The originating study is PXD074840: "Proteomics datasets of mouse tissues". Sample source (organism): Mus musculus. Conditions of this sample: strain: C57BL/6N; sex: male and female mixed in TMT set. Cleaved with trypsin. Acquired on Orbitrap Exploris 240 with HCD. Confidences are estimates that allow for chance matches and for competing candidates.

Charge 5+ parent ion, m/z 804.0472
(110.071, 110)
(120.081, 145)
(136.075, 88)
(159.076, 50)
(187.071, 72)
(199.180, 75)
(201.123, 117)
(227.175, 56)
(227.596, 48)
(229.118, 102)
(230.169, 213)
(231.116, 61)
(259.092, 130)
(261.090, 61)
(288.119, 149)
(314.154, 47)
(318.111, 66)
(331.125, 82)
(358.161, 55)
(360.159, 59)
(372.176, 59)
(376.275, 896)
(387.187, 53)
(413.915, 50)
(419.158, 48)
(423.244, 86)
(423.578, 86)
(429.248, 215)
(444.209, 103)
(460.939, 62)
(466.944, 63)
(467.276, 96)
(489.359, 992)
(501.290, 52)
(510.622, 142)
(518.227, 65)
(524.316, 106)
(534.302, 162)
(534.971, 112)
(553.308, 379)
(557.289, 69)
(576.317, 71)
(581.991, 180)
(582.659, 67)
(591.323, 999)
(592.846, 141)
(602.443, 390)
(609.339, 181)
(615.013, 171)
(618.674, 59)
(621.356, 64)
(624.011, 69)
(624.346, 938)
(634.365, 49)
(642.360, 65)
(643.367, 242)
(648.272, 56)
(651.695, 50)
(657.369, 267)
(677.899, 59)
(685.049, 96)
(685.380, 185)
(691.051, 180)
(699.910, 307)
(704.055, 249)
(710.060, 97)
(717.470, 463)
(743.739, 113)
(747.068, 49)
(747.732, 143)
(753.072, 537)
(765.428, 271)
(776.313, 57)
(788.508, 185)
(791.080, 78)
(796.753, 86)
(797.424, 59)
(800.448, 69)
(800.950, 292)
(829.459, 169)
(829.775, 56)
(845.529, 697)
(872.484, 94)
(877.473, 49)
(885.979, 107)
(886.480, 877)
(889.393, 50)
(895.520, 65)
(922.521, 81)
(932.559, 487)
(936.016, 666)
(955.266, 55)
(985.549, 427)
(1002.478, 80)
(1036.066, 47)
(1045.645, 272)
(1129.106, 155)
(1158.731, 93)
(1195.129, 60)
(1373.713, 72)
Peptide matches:
- [TMT6plex]-SK[TMT6plex]FPEHTIMAGNVVTGEMVEELILSGADIIK[TMT6plex]	near certain
Monoisotopic mass: 4015.1982 Da | Bond coverage: 24 of 30 | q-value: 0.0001 | From protein: GMP reductase 1 (Gmpr, Q9DCZ1) | Taxon: Mus musculus | Order not shown by the fragments: S1-E5, E20-L22
Peak labels: immonium H = 110.07; immonium F = 120.08; TG internal = 159.08; GE internal = 187.07; LI-CO internal = 199.18; VT internal = 201.12; LI internal = 227.18; VE internal = 229.12; cleaved tag = 230.17; MV internal = 231.12; EE internal = 259.09; EM internal = 261.09; TGE internal = 288.12; GEM internal = 318.11; SGAD internal = 331.13; VEE internal = 358.16; EMV internal = 360.16; EEL internal = 372.18; y1 = 376.28; VTGE internal = 387.19; TGEM internal = 419.16; b7^3+ = 429.25; b8^3+ = 466.94; b8^3+ 13C = 467.28; y2 = 489.36; b9^3+ = 510.62; b5^2+ = 524.32; b10^3+ = 534.30; b11^3+ = 553.31; b12^3+ = 591.32; b6^2+ = 592.85; y3 = 602.44; b13^3+ = 624.35; b7-H2O^2+ = 634.37; b7^2+ = 643.37; b14^3+ = 657.37; b15^3+ = 691.05; b8^2+ = 699.91; b16^3+ = 710.06; y4 = 717.47; b17^3+ = 753.07; b9^2+ = 765.43; y5 = 788.51; b18^3+ = 796.75; prec-H2O^5+ = 800.45; b10^2+ = 800.95; b11^2+ = 829.46; b19^3+ = 829.78; y6 = 845.53; b12-H2O^2+ = 877.47; b12^2+ = 886.48; y7 = 932.56; b13^2+ = 936.02; b14^2+ = 985.55; b15^2+ = 1036.07; y8 = 1045.65; b17^2+ = 1129.11; y9 = 1158.73